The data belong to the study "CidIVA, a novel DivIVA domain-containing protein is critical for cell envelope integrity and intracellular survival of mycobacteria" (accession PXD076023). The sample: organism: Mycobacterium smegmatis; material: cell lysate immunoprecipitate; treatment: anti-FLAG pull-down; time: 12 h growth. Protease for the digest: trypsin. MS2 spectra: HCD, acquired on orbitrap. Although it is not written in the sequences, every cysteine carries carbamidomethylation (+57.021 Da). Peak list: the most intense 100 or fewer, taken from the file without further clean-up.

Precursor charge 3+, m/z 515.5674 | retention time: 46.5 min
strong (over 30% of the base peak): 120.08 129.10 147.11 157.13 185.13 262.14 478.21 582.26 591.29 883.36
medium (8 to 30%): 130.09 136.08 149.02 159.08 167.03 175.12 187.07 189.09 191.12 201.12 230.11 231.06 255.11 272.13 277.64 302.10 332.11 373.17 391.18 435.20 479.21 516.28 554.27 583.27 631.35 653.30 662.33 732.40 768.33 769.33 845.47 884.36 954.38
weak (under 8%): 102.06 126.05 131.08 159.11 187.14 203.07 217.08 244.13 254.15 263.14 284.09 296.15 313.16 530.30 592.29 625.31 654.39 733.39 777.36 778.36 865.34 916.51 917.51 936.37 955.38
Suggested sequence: DRYFADDALSEDK
Estimated confidence: near certain, 99%
Lower-ranked matches: nothing close
Calculated mass: 1543.6791 Da
Precursor mass error: +0.8 ppm
Share of listed intensity explained: 81%
Assignments: 102.06 [E immonium] | 120.08 [F immonium] | 129.10 [y1-H2O] | 130.09 [y1-NH3] | 136.08 [Y immonium] | 147.11 [y1] | 157.13 [int(AL-CO)] | 159.08 [int(AD-CO)] | 185.13 [int(AL)] | 187.07 [int(AD)] | 189.09 [int(SE-CO)] | 201.12 [int(LS)] | 203.07 [int(DD-CO)] | 217.08 [int(SE)] | 231.06 [int(DD)] | 244.13 [y2-H2O] | 255.11 [b2-NH3] | 262.14 [y2] | 263.14 [y2 iso1] | 272.13 [b2] | 296.15 [y5^2] | 302.10 [int(ADD)] | 332.11 [int(SED)] | 373.17 [y3-H2O] | 391.18 [y3] | 435.20 [b3] | 478.21 [y4] | 479.21 [y4 iso1] | 554.27 [a4] | 582.26 [b4] | 583.27 [b4 iso1] | 591.29 [y5] | 592.29 [y5 iso1] | 625.31 [a5] | 653.30 [b5] | 662.33 [y6] | 768.33 [b6] | 777.36 [y7] | 778.36 [y7 iso1] | 865.34 [b7-H2O] | 883.36 [b7] | 884.36 [b7 iso1] | 936.37 [b8-H2O] | 954.38 [b8]